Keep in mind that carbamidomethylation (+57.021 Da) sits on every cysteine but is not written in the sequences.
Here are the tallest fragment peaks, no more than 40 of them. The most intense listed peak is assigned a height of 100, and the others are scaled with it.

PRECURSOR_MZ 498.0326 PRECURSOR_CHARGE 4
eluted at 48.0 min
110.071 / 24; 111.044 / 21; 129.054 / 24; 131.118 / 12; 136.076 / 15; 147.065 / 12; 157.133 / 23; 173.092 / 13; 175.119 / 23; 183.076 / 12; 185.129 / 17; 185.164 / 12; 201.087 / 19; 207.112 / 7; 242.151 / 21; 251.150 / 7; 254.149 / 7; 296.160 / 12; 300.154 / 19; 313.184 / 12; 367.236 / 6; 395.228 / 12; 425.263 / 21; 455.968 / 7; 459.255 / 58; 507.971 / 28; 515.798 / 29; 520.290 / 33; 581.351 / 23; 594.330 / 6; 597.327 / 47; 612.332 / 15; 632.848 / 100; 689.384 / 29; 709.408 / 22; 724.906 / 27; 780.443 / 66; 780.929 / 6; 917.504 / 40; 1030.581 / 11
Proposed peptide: EAVLQALAYLHAQGVIHR
Match confidence: 0.99
Other candidates: none close
Modifications: none; Calculated mass: 1988.0956 Da; Mass error: +2.9 ppm; Backbone bonds with an ion: 13 of 17; Species: Homo sapiens
Marked peaks:
632.848 y11++
780.443 y7
459.255 y8++
597.327 y10++
917.504 y8
515.798 y9++
689.384 y12++
724.906 y13++
110.071 imm H
175.119 y1
581.351 y5
157.133 int AL-CO
709.408 y6
425.263 y3
242.151 int LQ
201.087 b2
300.154 b3
185.129 int AL
612.332 b6
136.076 imm Y
173.092 a2
395.228 b4-H2O
313.184 int LQA
183.076 b2-H2O
1030.581 y9
251.150 int LH
594.330 b6-H2O

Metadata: This one is from Homo sapiens. Acquired with HCD fragmentation.